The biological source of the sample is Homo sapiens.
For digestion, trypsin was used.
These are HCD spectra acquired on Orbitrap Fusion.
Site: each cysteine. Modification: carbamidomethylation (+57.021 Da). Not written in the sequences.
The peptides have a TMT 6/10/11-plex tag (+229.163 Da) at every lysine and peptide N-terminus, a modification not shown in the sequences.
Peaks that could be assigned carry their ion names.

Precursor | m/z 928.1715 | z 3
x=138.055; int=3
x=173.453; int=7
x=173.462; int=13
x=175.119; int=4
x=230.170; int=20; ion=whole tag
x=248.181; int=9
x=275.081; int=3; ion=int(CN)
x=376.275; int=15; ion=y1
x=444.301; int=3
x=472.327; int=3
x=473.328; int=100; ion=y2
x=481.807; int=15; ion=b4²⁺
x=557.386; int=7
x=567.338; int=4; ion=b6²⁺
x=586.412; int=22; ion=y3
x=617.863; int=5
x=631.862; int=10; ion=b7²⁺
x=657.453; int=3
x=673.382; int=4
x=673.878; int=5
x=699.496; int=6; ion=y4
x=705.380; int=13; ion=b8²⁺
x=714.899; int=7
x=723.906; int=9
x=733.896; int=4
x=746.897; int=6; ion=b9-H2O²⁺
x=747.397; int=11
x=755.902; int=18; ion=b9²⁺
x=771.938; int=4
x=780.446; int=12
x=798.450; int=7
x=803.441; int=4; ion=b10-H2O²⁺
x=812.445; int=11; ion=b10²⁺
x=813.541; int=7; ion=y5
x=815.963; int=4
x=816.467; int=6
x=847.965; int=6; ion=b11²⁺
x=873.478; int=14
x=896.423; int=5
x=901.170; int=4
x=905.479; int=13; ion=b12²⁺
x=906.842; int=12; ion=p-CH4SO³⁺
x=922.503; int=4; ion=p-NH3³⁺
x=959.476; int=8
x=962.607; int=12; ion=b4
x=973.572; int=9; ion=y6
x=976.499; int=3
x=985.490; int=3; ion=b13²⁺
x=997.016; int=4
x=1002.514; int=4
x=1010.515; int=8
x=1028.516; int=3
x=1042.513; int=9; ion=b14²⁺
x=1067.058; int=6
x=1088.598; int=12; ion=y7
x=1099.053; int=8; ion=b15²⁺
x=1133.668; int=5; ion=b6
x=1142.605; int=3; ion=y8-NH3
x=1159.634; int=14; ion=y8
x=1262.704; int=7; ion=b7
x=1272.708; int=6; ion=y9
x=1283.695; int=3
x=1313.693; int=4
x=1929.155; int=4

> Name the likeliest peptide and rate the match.
KFLDGNEM(ox)TLADCNLLPK [0.99]